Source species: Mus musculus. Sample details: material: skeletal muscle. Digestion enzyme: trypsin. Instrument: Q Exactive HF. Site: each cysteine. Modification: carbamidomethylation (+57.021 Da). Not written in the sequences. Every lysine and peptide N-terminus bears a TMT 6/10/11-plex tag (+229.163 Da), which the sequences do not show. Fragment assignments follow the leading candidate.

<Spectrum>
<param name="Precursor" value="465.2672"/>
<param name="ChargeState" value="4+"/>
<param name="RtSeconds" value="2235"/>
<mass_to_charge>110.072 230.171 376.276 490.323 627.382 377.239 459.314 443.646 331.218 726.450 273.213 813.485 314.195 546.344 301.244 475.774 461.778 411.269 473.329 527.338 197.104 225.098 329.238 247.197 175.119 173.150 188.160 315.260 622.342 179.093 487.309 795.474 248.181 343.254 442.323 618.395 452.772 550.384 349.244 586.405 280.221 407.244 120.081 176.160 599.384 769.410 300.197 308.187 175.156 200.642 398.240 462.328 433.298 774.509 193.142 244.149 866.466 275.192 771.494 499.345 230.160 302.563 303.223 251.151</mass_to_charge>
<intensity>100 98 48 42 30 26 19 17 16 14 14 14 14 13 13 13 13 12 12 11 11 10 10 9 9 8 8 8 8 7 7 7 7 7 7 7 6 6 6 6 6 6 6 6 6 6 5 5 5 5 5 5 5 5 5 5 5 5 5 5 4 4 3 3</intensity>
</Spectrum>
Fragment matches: 376.276 = y1, 377.239 = b1, 490.323 = b2, 627.382 = b3, 314.195 = b3^2, 726.450 = b4, 813.485 = b5, 407.244 = b5^2, 475.774 = b6^2, 459.314 = y2-CH4SO, 546.344 = y3-CH4SO, 795.474 = b5-H2O, 398.240 = b5-H2O^2, 349.244 = a1, 462.328 = a2, 599.384 = a3, 197.104 = internal SH-CO, 225.098 = internal SH, 251.151 = internal IH, 110.072 = immonium H, 120.081 = immonium F, 230.171 = tag ion
Hits:
* FIHVSHLNASM(+15.99)K | very strong, 99%
Modified residues: oxidation on M11 | Elemental formula: C78[13C]8H138N20[15N]2O21S | Mass error: +3.2 ppm | Share of listed intensity explained: 61% | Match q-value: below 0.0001 | Protein's organism: Mus musculus | Observed mass: 1857.040 Da